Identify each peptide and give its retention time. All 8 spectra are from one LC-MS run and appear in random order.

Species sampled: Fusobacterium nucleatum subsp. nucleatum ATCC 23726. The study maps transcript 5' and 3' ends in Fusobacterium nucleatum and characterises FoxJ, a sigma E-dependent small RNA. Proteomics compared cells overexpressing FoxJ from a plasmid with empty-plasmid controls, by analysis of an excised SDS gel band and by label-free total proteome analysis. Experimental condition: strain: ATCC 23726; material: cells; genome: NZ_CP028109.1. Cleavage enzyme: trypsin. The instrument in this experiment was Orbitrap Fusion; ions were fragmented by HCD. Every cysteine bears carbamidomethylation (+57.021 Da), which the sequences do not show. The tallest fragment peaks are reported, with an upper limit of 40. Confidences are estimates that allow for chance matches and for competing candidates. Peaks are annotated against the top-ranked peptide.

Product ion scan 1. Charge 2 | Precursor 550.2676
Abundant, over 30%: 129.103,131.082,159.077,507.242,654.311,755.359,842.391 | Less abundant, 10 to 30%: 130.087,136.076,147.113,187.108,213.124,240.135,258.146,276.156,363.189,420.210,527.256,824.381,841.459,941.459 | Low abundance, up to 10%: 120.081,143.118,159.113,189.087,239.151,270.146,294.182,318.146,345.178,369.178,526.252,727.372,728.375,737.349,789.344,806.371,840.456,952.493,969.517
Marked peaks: F immonium at 120.08, y1-18 at 129.10, y1-17 at 130.09, a2 at 131.08, y1 at 147.11, b2 at 159.08, int. VS-28 at 159.11, int. VS at 187.11, int. ST at 189.09, b3-18 at 240.14, b3 at 258.15, y2 at 276.16, b4 at 345.18, y3 at 363.19, y7-18^2 at 369.18, y4 at 420.21, y5 at 507.24, y6 at 654.31, b8 at 737.35, y7 at 755.36, b9-18 at 806.37, b9 at 824.38, y8 at 842.39, y9 at 941.46
Possible sequences:
1) SAVSTFSGSEK, very strong
Recorded at 41.6 min

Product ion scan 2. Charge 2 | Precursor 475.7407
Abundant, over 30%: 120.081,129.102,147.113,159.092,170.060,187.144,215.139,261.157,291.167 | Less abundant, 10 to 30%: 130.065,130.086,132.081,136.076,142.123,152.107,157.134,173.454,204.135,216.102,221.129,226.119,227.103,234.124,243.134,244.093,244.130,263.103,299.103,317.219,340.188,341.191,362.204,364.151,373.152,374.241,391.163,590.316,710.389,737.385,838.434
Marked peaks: F immonium at 120.08, y1-18 at 129.10, y1-17 at 130.09, y1 at 147.11, W immonium at 159.09, y2-17 at 244.13, y2 at 261.16, int. ENF-18 at 373.15, y3 at 374.24, int. ENF at 391.16
Possible sequences:
1) WENFLNK, very strong
Probable co-eluting peptide: LTFDLASGK, 2+, precursor 476.26. Ions: y2 at 204.14, b2 at 215.14, y3 at 291.17, b3 at 362.20, b5 at 590.32, y7 at 737.39, y8 at 838.43
Recorded at 75.7 min

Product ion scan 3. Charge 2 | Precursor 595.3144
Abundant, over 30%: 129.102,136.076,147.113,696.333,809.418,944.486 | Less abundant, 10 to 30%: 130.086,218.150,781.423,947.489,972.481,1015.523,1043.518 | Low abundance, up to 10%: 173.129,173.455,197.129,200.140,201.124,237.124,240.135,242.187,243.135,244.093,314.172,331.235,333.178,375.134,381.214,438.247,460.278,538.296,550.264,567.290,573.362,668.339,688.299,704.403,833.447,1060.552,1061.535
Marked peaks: y1-18 at 129.10, y1-17 at 130.09, Y immonium at 136.08, y1 at 147.11, a2 at 197.13, y2-18 at 200.14, y2-17 at 201.12, y2 at 218.15, int. EL at 243.14, y3 at 381.21, b4 at 438.25, b5-17 at 550.26, b5 at 567.29, a6 at 668.34, b6 at 696.33, a7 at 781.42, b7 at 809.42, a8 at 944.49, y8-18 at 947.49, b8 at 972.48, a9 at 1015.52, b9 at 1043.52
Possible sequences:
1) (-17.03)-QLGREELYAK, very strong
Probable co-eluting peptide: LKNEMLEAIK, 2+, precursor 594.84. Ions: b2 at 242.19, y3 at 331.24, y4 at 460.28, y5 at 573.36, y6 at 704.40, y7 at 833.45
Recorded at 64.5 min

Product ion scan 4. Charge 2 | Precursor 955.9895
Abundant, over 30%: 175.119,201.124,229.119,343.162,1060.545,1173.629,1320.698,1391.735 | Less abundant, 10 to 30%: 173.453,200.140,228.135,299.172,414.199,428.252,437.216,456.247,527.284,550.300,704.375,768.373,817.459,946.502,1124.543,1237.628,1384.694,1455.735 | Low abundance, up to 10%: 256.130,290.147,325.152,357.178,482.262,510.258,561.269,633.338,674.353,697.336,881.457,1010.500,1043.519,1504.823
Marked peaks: y1 at 175.12, int. IN-28 at 200.14, a2 at 201.12, int. IN at 228.14, b2 at 229.12, y2 at 290.15, int. NIA at 299.17, b3-18 at 325.15, b3 at 343.16, int. INE at 357.18, a4 at 428.25, y3 at 437.22, b4 at 456.25, b5-17 at 510.26, b5 at 527.28, y4 at 550.30, y5-64 at 633.34, b6 at 674.35, y5 at 697.34, y6-64 at 704.38, y6 at 768.37, y7-64 at 817.46, y7 at 881.46, y8-64 at 946.50, y8 at 1010.50, y9-64 at 1060.55, y9 at 1124.54, y10-64 at 1173.63, y10 at 1237.63, y11-64 at 1320.70, y11 at 1384.69, y12-64 at 1391.74, y12 at 1455.74, y13-64 at 1504.82
Possible sequences:
1) DINIAFINELAM(+15.99)IFDR, very strong
Recorded at 133.9 min

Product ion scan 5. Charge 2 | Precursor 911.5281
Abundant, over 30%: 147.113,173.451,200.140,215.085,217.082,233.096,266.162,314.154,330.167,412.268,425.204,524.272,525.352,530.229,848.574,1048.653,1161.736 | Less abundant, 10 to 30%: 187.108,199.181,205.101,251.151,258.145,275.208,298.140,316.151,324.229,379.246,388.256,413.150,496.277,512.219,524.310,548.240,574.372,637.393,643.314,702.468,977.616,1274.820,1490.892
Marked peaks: y1 at 147.11, int. VS at 187.11, a2 at 205.10, b2-18 at 215.09, int. SE at 217.08, b2 at 233.10, int. IH at 251.15, int. HK at 266.16, y2 at 275.21, int. AEP at 298.14, b3-18 at 314.15, int. VSE at 316.15, int. PLI at 324.23, int. SEI at 330.17, int. IHK at 379.25, y3 at 412.27, y4 at 525.35, b5-18 at 530.23, b5 at 548.24, int. PLIIH at 574.37, b6-18 at 643.31, int. PLIIHK at 702.47, y7 at 848.57, y8 at 977.62, y9 at 1048.65, y10 at 1161.74, y11 at 1274.82, y13 at 1490.89
Possible sequences:
1) MTVSEIIAEPLIIHKK, very strong
Recorded at 96.9 min

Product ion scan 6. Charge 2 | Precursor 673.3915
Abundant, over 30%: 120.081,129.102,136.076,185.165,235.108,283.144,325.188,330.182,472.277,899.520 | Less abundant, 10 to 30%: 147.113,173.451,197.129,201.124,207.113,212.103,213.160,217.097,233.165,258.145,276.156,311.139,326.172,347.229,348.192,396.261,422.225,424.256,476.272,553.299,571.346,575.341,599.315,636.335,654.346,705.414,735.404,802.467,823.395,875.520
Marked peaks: F immonium at 120.08, y1-18 at 129.10, y1 at 147.11, int. LV-28 at 185.17, int. VP at 197.13, int. SL at 201.12, a2 at 207.11, int. PN at 212.10, int. LV at 213.16, b2-18 at 217.10, b2 at 235.11, int. PNL at 325.19, b3-18 at 330.18, y3 at 347.23, b3 at 348.19, int. LVPN at 424.26, y4 at 476.27, int. PNLVE at 553.30, y5 at 575.34, int. PNLVET at 654.35, y7 at 802.47, y8 at 899.52
Possible sequences:
1) FSLVPNLVETVK, very strong
Recorded at 105.9 min

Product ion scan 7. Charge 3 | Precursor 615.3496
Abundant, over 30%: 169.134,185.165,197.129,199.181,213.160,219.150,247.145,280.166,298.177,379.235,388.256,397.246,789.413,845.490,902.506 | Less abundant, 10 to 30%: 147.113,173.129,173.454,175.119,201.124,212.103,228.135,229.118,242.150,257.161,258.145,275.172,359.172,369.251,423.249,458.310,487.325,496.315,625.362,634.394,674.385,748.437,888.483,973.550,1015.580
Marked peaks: y1 at 147.11, int. VP-28 at 169.13, int. VT-28 at 173.13, int. VL-28 at 185.17, int. VP at 197.13, int. VT at 201.12, int. PN at 212.10, int. VL at 213.16, a2 at 219.15, int. VE at 229.12, int. LQ at 242.15, b2 at 247.15, y2-18 at 257.16, y2-17 at 258.15, y2 at 275.17, int. PVT-18 at 280.17, int. PVT at 298.18, int. PNF at 359.17, y3 at 388.26, int. VPVT at 397.25, y7^2 at 423.25, y4 at 487.33, int. PVTVV at 496.32, int. PVTVVE at 625.36, y5 at 634.39, y6 at 748.44, y7 at 845.49, y8 at 902.51, y9 at 973.55
Possible sequences:
1) FVPVTVVEAGPNFVLQK, very strong
Recorded at 107.5 min

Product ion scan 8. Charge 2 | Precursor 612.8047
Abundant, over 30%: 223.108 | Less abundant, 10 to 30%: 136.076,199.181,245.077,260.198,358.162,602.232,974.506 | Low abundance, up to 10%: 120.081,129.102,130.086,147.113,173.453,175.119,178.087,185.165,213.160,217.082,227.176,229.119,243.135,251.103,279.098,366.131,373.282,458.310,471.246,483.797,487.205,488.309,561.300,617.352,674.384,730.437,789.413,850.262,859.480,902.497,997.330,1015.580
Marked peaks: y1-18 at 129.10, y1-17 at 130.09, Y immonium at 136.08, y1 at 147.11, int. IL-28 at 199.18, int. DE-28 at 217.08, a2 at 223.11, int. IL at 227.18, int. DI at 229.12, int. EL at 243.14, int. DE at 245.08, b2 at 251.10, y2 at 260.20, int. YD at 279.10, int. DEL at 358.16, b3 at 366.13, y3 at 373.28, int. LEDI at 471.25, int. DELE at 487.21, y4 at 488.31, y5 at 617.35, y6 at 730.44, y7 at 859.48, y8 at 974.51
Possible sequences:
1) SYDELEDILK, very strong
Recorded at 97.7 min